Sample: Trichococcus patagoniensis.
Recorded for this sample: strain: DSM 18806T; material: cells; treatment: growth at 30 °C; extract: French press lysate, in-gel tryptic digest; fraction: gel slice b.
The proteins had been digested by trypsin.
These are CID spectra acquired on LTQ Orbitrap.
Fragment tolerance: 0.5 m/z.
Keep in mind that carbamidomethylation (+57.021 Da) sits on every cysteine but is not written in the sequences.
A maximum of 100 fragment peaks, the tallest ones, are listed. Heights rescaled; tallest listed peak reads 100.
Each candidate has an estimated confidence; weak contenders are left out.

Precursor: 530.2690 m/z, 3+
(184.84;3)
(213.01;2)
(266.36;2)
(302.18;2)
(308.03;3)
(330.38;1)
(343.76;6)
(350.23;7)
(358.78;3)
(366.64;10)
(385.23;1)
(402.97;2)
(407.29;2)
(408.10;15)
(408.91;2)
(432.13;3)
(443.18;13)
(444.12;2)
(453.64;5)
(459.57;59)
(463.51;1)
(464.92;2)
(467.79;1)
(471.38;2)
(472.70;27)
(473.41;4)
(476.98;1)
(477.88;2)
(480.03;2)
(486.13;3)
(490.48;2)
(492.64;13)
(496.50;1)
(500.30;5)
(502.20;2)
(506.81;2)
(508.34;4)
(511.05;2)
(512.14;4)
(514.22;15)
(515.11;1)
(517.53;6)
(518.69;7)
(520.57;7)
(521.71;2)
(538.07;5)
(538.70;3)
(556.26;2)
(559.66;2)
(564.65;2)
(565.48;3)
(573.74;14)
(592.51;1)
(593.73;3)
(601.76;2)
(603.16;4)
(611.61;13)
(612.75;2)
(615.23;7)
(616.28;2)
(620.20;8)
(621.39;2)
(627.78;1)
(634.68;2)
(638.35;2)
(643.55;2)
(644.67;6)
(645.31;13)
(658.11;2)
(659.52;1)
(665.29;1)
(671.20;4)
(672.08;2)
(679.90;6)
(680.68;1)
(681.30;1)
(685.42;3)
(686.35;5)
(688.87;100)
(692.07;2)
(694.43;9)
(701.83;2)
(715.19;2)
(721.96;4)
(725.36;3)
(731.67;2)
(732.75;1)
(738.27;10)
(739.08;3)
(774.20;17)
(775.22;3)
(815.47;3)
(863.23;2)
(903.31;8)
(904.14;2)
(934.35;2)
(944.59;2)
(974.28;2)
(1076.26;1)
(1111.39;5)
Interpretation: IVHQHAEEMAPAGAK (confidence 99%)
Mods: none | Formula: C68H109N21O21S | Theoretical neutral mass: 1587.7828 Da | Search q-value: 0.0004 | Protein: Amidohydrolase (C8U37_10158, A0A2T5IQY2) | Residues: 155-169 | Taxon: Trichococcus patagoniensis | Precursor neutral mass: 1587.785 Da | Order taken from the database: P11-A14
Peak labels: 350.23 is b3, 408.10 is b7²⁺, 443.18 is y5, 444.12 is y5 isotope, 459.57 is y13³⁺, 472.70 is b8²⁺, 492.64 is y14³⁺, 514.22 is y6, 515.11 is y6 isotope, 556.26 is y11²⁺, 573.74 is b10²⁺, 611.61 is y12-H2O²⁺ or y12-NH3²⁺, 615.23 is b5, 616.28 is b5 isotope, 620.20 is y12²⁺, 645.31 is y7, 686.35 is b6, 688.87 is y13²⁺, 721.96 is b14²⁺, 738.27 is y14²⁺, 774.20 is y8, 775.22 is y8 isotope, 815.47 is b7, 903.31 is y9, 904.14 is y9 isotope, 1111.39 is y11